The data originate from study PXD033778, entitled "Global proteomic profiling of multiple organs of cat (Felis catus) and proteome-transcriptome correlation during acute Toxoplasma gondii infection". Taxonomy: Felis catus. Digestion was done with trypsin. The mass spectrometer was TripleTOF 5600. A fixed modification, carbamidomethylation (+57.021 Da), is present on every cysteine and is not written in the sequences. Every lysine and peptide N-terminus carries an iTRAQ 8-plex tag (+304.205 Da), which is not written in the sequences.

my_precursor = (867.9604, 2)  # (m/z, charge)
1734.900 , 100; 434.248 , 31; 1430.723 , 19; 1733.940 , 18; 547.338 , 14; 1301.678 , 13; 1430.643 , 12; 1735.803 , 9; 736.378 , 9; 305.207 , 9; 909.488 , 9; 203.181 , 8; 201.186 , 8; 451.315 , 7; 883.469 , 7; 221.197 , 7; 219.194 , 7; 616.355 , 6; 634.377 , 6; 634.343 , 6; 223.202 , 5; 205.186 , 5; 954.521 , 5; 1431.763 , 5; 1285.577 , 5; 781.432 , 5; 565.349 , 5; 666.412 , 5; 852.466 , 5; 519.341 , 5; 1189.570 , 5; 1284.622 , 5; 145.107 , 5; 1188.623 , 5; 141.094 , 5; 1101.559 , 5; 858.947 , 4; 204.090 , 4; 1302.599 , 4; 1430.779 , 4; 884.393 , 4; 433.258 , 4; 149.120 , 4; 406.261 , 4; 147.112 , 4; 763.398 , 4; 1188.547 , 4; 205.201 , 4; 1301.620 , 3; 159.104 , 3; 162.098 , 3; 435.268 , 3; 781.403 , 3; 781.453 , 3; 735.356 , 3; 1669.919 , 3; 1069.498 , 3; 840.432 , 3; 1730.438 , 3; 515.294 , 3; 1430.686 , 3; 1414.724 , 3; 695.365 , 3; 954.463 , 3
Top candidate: EISFAGCTNK, very strong, 99%
Mods: only the fixed ones
Molecular formula: C61[13C]14H123N19[15N]2O23S
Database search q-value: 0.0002
Precursor neutral mass: 1733.906 Da
Stretches of unproven order: T8-N9
Labelled peaks:
406.261: a1
434.248: b1
451.315: y1
519.341: a2
547.338: b2
616.355: b3-H2O
634.377: b3
666.412: y3
781.432: b4
852.466: b5
858.947: parent-H2O++
883.469: y5
909.488: b6
1101.559: y7
1284.622: b9
1301.678: y9